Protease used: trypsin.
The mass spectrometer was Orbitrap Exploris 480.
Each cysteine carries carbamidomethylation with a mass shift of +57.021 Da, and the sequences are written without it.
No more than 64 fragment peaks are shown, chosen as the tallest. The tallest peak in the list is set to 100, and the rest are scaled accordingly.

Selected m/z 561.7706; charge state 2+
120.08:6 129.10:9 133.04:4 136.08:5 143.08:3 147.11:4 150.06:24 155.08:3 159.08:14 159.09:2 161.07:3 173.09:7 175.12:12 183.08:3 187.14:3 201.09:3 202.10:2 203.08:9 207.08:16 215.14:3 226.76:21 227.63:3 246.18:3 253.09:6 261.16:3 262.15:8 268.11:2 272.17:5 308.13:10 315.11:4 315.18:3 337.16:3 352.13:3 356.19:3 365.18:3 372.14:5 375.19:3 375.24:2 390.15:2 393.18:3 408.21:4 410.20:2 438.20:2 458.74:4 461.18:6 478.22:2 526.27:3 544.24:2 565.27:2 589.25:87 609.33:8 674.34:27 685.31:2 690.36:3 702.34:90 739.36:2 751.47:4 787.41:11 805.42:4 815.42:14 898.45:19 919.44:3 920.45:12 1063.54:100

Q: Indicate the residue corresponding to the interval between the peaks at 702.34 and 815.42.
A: Measured gap 113.08 versus residue mass 113.08: a match to leucine or isoleucine (L/I).

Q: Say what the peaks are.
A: 150.06 [y1 +M], 207.08 [y2 +G], 308.13 [y3 +T], 253.09 [b2 +HD], 390.15 [b3 +H], 461.18 [b4 +A], 589.25 [b5 +Q], 702.34 [b6 +L], 815.42 [b7 +L], 408.21 [b7^2], 458.74 [b8^2 +T], 372.14 [b3-H2O], 685.31 [b6-NH3], 898.45 [b8-H2O], 674.34 [a6], 159.08 [internal TG], 187.14 [internal LT-CO], 215.14 [internal LT], 337.16 [internal HAQ]

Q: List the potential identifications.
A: HDHAQLLTGM, confident

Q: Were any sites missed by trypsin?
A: Count: 0.

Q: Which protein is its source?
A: BATXSVMPII5 (A0A1L8D675, Bothrops atrox), residues 280 to 289 (shared; other genes: 3).

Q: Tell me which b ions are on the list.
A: b2, b3, b4, b5, b6, b7 and b8.